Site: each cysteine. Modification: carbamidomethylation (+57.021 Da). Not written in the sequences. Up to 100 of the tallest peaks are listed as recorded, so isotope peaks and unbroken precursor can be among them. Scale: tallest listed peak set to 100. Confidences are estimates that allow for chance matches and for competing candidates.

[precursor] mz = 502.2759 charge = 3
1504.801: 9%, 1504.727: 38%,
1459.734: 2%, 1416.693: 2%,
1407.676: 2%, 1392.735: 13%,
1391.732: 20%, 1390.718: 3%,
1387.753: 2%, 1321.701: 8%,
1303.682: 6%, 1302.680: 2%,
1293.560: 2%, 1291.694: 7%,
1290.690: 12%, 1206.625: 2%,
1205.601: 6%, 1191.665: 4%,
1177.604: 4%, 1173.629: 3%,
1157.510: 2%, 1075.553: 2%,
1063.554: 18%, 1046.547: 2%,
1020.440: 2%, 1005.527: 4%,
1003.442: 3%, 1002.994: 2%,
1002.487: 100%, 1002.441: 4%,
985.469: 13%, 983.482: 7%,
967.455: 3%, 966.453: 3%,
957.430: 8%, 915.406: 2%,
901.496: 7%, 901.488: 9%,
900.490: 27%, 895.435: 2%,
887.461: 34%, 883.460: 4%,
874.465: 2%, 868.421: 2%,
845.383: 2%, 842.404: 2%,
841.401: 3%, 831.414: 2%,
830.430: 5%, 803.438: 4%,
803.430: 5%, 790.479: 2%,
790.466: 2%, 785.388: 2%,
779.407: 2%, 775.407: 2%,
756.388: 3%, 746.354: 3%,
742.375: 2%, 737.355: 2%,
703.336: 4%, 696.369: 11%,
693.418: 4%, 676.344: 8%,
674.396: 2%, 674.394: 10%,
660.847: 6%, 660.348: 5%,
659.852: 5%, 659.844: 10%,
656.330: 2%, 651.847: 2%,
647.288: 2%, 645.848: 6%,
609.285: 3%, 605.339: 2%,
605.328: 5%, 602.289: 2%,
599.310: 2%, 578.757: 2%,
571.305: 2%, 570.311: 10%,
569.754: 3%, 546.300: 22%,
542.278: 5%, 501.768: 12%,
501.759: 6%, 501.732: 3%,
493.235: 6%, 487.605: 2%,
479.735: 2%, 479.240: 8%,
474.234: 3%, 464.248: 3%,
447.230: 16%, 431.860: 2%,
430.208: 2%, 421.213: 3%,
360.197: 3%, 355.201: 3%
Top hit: LAEKYPEKVSNAR
Confidence in the match: 99%
Error: +0.9 ppm
Cleavages seen: 8 of 12
Precursor neutral mass: 1503.806 Da
Assignments: 355.201: internal-PEK; 360.197: y(3); 430.208: y(4)-17; 447.230: y(4); 546.300: y(5); 605.328: b(5); 651.847: y(11)-18^2+; 674.394: y(6); 696.369: y(12)^2+; 803.438: y(7); 883.460: y(8)-17; 900.490: y(8); 901.488: y(8) M+1; 901.496: y(8) M+1; 1063.554: y(9); 1173.629: y(10)-18; 1302.680: y(11)-18; 1391.732: y(12); 1392.735: y(12) M+1

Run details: Sampled organism(s): Chryseobacterium nematophagum. The sample: material: culture supernatant (secreted proteins); time: overnight culture; extract: TCA precipitation. Enzyme used for proteolysis: trypsin. Measurements were performed with timsTOF HT as the instrument.